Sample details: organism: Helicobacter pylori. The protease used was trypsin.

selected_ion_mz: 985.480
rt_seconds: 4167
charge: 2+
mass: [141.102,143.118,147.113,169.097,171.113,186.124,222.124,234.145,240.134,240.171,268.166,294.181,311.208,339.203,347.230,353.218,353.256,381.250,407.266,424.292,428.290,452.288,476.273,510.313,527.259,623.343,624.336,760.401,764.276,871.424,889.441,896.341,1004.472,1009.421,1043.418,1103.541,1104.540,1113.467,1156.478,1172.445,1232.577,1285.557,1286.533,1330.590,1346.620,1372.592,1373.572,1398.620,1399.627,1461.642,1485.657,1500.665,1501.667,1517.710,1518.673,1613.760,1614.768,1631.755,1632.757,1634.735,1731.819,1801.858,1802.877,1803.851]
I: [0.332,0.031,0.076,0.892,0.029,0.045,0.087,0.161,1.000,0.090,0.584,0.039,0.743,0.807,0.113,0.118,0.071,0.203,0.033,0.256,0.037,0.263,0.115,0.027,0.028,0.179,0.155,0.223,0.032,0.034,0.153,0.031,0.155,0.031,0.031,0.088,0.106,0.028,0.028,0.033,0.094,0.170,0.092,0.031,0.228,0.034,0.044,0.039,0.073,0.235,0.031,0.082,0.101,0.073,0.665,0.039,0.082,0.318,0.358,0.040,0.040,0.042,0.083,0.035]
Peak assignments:
240.13,b3
169.10,b2
339.20,b4
311.21,a4
1518.67,y13
268.17,internal PAV
1632.76,y14 isotope
141.10,a2
1631.76,y14
452.29,b5
424.29,a5
1461.64,y12
1346.62,y11
760.40,y6
381.25,internal PAVL
623.34,y5
234.15,y2
624.34,b7
1004.47,y8
889.44,y7
476.27,y4
347.23,y3
1104.54,y9 isotope
1501.67,y13-H2O isotope
1232.58,y10
1103.54,y9
222.12,b3-H2O
1802.88,y16 isotope
1500.67,y13-H2O
147.11,y1
1801.86,y16
1613.76,y14-H2O
871.42,y7-H2O
143.12,internal AV-CO
1330.59,b13-NH3
171.11,internal AV
527.26,internal HFEL
Best hit: APAVLGN[Deamidated]NEVDEHFELSK
Certainty: 99%
Formula: C86H132N22O31
Calculated monoisotopic mass: 1968.9429 Da
Backbone bonds with an ion: 16 of 17
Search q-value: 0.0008
Protein: Alkyl hydroperoxide reductase C (ahpC, P21762)
Location: 12-29
Protein's organism: Helicobacter pylori
Residues the ladder does not order: A1-P2